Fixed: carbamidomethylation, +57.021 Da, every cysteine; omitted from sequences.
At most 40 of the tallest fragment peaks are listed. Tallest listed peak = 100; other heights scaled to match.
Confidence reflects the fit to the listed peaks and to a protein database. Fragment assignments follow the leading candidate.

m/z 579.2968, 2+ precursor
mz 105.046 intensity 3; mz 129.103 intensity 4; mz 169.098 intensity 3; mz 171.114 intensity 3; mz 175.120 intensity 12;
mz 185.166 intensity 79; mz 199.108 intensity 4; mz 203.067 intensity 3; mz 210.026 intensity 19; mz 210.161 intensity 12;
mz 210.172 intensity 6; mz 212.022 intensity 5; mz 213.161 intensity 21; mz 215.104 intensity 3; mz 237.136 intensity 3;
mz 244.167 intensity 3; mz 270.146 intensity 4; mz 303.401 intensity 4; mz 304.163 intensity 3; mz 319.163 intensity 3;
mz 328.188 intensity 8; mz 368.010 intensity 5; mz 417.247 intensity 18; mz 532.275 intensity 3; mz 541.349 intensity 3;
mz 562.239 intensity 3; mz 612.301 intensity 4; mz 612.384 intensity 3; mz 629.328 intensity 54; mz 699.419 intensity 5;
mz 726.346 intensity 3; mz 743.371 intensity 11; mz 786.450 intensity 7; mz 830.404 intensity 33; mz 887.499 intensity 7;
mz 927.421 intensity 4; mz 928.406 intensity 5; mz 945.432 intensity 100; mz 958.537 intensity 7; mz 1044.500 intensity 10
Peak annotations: 175.120 (y1 +R), 304.163 (y2 +E), 417.247 (y3 +I), 532.275 (y4 +D), 629.328 (y5 +P), 743.371 (y6 +N), 830.404 (y7 +S), 945.432 (y8 +D), 1044.500 (y9 +V), 213.161 (b2 +LV), 328.188 (b3 +D), 612.301 (y5-NH3), 726.346 (y6-NH3), 927.421 (y8-H2O), 928.406 (y8-NH3), 185.166 (a2), 203.067 (int(DS)), 215.104 (int(VD))
Top hit: LVDSNPDIER
Chance of being right: 99%
PTMs: none | Source protein: ATP synthase-coupling factor 6, mitochondrial (ATPsynCF6, Q24407) | Taxon: Drosophila melanogaster | Measured neutral mass: 1156.579 Da

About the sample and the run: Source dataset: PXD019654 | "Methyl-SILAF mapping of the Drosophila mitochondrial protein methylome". The sample was sourced from Drosophila melanogaster. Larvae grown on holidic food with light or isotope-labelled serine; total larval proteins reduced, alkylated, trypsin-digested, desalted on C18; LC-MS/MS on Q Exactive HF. enzyme=trypsin. Fragmentation mode: HCD.